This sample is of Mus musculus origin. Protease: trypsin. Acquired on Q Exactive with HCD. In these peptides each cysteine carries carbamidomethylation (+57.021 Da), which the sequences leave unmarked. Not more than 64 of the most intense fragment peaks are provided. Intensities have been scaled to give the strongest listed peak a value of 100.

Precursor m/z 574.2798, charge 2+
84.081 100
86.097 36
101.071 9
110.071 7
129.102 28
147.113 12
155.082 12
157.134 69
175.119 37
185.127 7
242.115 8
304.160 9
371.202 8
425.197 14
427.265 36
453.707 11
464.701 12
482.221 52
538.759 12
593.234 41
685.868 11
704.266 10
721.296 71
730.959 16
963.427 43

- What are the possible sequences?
  ALK[+114.0429]QCEER
Certainty: high

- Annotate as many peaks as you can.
  y5 at 721.296, a2 at 157.134, y6^2 at 482.221, y6 at 963.427, y4 at 593.234, y1 at 175.119, b3 at 427.265, imm. L/I at 86.097, y7^2 at 538.759, y5-NH3 at 704.266, y2 at 304.160, imm. Q at 101.071, internal-K[+114.0429]Q at 371.202, b2 at 185.127

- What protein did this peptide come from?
  Lysosomal cobalamin transport escort protein LMBD1 (Lmbrd1, Q8K0B2), residues 265 to 272.

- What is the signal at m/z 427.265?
  Identity of m/z 427.265: b3 - the first 3 residues (ALK), charge 1+.